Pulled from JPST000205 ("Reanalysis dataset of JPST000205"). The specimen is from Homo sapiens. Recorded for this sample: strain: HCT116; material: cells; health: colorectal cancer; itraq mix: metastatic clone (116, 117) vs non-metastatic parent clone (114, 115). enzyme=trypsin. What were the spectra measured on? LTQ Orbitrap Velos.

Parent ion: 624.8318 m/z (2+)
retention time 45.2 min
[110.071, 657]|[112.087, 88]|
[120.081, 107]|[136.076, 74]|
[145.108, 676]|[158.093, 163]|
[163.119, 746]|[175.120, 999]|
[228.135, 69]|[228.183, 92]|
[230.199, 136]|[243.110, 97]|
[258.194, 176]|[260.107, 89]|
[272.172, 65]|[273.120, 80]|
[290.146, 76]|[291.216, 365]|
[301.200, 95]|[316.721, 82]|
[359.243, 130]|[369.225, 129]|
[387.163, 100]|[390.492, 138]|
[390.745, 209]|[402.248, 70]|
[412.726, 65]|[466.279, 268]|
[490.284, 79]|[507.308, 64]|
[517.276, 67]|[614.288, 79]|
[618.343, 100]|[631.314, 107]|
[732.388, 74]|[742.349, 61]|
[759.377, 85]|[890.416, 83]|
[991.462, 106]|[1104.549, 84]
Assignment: (itraq4)-LTMQNLNDR - tentative, 55%; (itraq4)-ITMQNLNDR - speculative, 35%
Leucine and isoleucine cannot be told apart here.
Peak labels for the leading candidate: 112.087 (imm. R-NH3), 145.108 (intact tag), 158.093 (y1-NH3), 175.120 (y1), 230.199 (a1), 258.194 (b1), 273.120 (y2-NH3), 290.146 (y2), 359.243 (b2), 387.163 (y3-NH3), 490.284 (b3), 517.276 (y4), 614.288 (y5-NH3), 618.343 (b4), 631.314 (y5), 732.388 (b5), 742.349 (y6-NH3), 759.377 (y6), 890.416 (y7), 991.462 (y8)